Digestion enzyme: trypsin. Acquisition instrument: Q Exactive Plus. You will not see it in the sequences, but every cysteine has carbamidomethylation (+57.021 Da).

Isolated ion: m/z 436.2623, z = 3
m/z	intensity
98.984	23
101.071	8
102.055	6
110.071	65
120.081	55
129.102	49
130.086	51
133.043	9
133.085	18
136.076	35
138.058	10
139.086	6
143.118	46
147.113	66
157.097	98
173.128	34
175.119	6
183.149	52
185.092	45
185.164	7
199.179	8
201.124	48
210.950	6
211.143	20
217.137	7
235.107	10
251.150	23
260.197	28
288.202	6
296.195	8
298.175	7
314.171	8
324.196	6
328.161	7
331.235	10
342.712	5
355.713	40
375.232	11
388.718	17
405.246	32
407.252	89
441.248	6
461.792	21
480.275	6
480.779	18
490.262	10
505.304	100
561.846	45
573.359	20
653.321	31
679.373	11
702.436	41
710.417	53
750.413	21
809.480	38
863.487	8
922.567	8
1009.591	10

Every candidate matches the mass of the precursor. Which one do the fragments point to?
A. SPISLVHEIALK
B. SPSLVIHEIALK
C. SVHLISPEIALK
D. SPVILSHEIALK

The answer is A, SPISLVHEIALK. Matched b and y fragment ions: 15 for A, 10 for B, 4 for C and 8 for D.

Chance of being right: 99%
Assignments: {"102.055": "imm. E", "110.071": "imm. H", "129.102": "y_1-H2O", "130.086": "y_1-NH3", "147.113": "y_1", "157.097": "a_2", "173.128": "int(IS-CO)", "183.149": "int(PI-CO)", "185.092": "b_2", "201.124": "int(IS)", "211.143": "int(PI)", "260.197": "y_2", "298.175": "b_3", "314.171": "int(EIA)", "331.235": "y_3", "355.713": "y_6 2+", "405.246": "y_7 2+", "407.252": "y_11 3+", "461.792": "y_8 2+", "480.275": "b_5-H2O", "505.304": "y_9 2+", "561.846": "y_10 2+", "573.359": "y_5", "710.417": "y_6", "809.480": "y_7", "922.567": "y_8", "1009.591": "y_9"}